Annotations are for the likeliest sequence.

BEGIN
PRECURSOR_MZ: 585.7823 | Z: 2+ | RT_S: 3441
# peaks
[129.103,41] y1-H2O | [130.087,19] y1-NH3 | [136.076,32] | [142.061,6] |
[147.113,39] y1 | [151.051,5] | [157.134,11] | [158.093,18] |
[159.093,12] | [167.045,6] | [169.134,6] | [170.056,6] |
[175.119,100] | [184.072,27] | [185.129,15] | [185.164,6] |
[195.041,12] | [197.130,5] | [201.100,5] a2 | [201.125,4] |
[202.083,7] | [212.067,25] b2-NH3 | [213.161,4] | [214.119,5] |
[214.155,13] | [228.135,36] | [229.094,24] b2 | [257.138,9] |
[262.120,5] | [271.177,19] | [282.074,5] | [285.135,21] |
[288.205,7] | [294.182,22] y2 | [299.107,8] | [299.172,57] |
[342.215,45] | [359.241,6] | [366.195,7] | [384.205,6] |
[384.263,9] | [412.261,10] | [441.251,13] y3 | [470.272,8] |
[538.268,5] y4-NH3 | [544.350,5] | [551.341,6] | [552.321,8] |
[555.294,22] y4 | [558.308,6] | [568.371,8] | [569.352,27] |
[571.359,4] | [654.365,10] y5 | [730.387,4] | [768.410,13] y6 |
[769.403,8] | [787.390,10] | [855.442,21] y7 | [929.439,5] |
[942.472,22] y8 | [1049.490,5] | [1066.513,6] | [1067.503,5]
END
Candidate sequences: {"NNSSNVNFFK": "99%"}
PTMs: none
Calculated monoisotopic mass: 1169.5465 Da
Error: +3.0 ppm
Explained intensity: 30%
Cleavages seen: 8 of 9
Observed mass: 1169.550 Da
Residues the ladder does not order: none

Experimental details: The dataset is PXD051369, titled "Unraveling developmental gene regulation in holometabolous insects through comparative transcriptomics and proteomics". In terms of species, the sample is from Bombyx mori. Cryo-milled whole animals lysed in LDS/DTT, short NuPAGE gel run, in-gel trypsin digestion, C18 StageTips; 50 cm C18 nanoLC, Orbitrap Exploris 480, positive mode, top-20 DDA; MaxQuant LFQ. Recorded for this sample: material: whole animal; time: pupa, day 3 post-pupation; stage: pupa. The sample was digested using trypsin. Fragment spectra were generated by HCD and measured on Orbitrap Exploris 480.